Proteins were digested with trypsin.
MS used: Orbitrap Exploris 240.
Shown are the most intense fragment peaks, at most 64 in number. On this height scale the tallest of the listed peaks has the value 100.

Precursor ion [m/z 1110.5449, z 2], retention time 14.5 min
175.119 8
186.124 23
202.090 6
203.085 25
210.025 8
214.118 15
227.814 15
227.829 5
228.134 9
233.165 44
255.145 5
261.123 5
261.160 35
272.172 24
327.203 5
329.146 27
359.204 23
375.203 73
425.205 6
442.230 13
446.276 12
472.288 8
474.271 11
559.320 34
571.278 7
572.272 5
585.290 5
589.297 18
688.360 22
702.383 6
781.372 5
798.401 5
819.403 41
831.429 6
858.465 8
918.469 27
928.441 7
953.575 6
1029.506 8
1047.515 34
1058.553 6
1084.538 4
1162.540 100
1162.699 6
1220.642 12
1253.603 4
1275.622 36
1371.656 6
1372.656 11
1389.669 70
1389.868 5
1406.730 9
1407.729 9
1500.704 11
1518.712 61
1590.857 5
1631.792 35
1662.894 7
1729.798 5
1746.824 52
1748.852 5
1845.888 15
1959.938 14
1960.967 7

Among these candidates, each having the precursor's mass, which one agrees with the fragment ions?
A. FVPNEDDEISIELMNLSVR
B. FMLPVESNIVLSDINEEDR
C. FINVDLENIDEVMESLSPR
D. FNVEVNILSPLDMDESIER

Choice C (FINVDLENIDEVMESLSPR).

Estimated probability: 0.99
What each peak is: y1 (175.12) | internal-NV-CO (186.12) | internal-NV (214.12) | internal-IN (228.13) | a2 (233.17) | y2-NH3 (255.15) | b2 (261.16) | y2 (272.17) | internal-INV (327.20) | internal-NVD (329.15) | y3 (359.20) | b3 (375.20) | internal-INVD (442.23) | a4 (446.28) | y4 (472.29) | b4 (474.27) | y5 (559.32) | b5-NH3 (572.27) | b5 (589.30) | y6 (688.36) | b6 (702.38) | y7 (819.40) | b7 (831.43) | y8 (918.47) | b8-NH3 (928.44) | y9-H2O (1029.51) | y9 (1047.52) | b9 (1058.55) | y10 (1162.54) | y11 (1275.62) | y12-H2O (1371.66) | y12 (1389.67) | y13-H2O (1500.70) | y13 (1518.71) | y14 (1631.79) | y15-NH3 (1729.80) | y15 (1746.82) | y16 (1845.89) | y17 (1959.94)